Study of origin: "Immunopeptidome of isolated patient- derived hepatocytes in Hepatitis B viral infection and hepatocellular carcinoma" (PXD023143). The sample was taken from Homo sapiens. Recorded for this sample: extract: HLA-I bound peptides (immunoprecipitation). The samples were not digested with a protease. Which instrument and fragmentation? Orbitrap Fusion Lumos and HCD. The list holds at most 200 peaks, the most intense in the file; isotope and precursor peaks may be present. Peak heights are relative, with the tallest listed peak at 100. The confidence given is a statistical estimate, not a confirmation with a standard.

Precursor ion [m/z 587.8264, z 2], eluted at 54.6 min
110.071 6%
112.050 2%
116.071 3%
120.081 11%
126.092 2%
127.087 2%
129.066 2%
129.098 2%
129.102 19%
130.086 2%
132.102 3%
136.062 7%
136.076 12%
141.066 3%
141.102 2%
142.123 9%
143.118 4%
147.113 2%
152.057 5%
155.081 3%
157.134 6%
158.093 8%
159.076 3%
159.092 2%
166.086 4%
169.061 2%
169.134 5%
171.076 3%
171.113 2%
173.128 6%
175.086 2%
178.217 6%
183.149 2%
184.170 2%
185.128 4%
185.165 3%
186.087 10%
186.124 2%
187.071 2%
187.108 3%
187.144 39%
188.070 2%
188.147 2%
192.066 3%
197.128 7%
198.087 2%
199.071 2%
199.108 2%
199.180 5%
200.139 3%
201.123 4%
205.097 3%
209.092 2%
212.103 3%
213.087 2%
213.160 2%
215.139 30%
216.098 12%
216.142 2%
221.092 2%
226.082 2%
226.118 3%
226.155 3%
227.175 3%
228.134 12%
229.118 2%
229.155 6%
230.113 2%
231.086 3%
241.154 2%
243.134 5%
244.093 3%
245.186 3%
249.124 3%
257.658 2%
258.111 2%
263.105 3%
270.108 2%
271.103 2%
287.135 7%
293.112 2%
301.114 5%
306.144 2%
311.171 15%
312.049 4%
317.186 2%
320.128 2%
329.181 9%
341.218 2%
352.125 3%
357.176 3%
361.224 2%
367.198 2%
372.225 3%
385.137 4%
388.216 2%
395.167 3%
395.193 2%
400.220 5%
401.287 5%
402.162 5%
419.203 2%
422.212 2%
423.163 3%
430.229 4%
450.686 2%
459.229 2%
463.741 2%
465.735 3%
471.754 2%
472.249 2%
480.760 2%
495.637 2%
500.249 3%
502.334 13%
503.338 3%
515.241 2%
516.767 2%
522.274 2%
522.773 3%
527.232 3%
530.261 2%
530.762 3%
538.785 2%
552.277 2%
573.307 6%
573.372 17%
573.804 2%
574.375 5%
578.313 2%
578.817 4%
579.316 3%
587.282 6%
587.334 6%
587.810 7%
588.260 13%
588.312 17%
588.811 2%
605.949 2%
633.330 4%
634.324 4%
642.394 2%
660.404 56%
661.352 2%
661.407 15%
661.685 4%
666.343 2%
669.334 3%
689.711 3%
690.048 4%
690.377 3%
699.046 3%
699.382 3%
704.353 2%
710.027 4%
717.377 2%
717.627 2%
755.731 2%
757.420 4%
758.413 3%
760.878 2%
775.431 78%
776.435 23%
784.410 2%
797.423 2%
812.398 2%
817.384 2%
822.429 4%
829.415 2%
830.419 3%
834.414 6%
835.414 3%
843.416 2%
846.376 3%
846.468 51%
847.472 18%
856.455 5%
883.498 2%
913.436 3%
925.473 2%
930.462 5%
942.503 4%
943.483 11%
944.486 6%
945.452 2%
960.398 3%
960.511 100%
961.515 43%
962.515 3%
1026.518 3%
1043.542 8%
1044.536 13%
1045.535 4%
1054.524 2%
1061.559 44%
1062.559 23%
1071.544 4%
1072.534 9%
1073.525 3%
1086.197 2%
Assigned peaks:
132.102	y1
245.186	y2
401.287	y3
502.334	y4
573.372	y5
660.404	y6
775.431	y7
388.216	y7^2
846.468	y8
960.511	y9
480.760	y9^2
1061.559	y10
215.139	b2
329.181	b3
400.220	b4
515.241	b5
930.462	b9
465.735	b9^2
1043.542	b10
522.274	b10^2
227.175	y2-18
642.394	y6-18
757.420	y7-18
942.503	y9-18
943.483	y9-17
471.754	y9-18^2
472.249	y9-17^2
1044.536	y10-17
522.773	y10-17^2
197.128	b2-18
311.171	b3-18
913.436	b9-17
1026.518	b10-17
187.144	a2
372.225	a4
578.817	parent-18^2
141.066	int(SA-18)
158.093	int(NA-28)
159.076	int(SA)
186.087	int(NA)
187.071	int(AD)
198.087	int(TN-18)
216.098	int(TN)
287.135	int(TNA)
301.114	int(NAD)
402.162	int(TNAD)
188.147	a2 isotope
216.142	b2 isotope
503.338	y4 isotope
574.375	y5 isotope
579.316	parent-18^2 isotope
661.407	y6 isotope
776.435	y7 isotope
847.472	y8 isotope
944.486	y9-17 isotope
961.515	y9 isotope
962.515	y9 2nd isotope
1045.535	y10-17 isotope
1062.559	y10 isotope
Sequence: ITNADSATRLL
Probability correct: 99%
Alternatives: -
Mods: none; Chemical formula: C49H87N15O18; Error: +2.5 ppm; Explained intensity: 61%; Taxon: Homo sapiens; Order not shown by the fragments: none